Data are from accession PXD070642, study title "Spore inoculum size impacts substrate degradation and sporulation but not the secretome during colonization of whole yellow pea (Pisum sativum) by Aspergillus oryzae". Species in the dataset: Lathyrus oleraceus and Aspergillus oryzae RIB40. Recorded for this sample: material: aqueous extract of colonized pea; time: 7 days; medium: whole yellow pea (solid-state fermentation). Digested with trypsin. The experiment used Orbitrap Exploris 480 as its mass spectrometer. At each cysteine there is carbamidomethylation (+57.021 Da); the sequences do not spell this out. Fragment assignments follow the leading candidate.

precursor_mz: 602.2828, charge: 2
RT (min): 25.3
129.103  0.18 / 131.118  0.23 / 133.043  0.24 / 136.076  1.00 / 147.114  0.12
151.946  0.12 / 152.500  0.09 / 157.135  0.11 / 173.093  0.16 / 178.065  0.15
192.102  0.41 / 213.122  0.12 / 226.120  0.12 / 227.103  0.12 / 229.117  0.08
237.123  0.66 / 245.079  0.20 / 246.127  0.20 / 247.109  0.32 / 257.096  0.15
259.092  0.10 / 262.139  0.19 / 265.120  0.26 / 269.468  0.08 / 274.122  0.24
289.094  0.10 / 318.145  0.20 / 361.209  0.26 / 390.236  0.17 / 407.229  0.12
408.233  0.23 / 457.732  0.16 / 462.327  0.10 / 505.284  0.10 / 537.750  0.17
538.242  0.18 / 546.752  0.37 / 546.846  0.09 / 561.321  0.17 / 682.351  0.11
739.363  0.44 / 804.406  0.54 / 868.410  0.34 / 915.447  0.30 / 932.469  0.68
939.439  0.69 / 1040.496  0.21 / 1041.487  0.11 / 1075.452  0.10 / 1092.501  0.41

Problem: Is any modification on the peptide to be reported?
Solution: No modifications to list.

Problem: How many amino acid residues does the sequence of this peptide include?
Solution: A total of 11 residues.

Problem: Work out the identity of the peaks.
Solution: 147.11 y1 +K, 390.24 y4 +AAT, 682.35 y6 +YE, 739.36 y7 +G, 868.41 y8 +E, 939.44 y9 +A, 1040.50 y10 +T, 265.12 b2 +YT, 129.10 y1-H2O, 247.11 b2-H2O, 318.15 b3-H2O, 237.12 a2, 136.08 Imm-Y

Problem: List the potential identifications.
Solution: YTAEGYEAATK
Certainty: confident
Not ruled out: nothing close

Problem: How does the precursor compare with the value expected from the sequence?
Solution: Calculated m/z: 602.2800; error: +4.6 ppm.

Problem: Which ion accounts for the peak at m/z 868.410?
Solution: Ion y8 is the peak at m/z 868.410: the last 8 residues (EGYEAATK), charge 1+.

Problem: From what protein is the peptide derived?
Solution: DNA, SC111 (AO090701000344, Q2U8P6, Aspergillus oryzae), residues 218 to 228.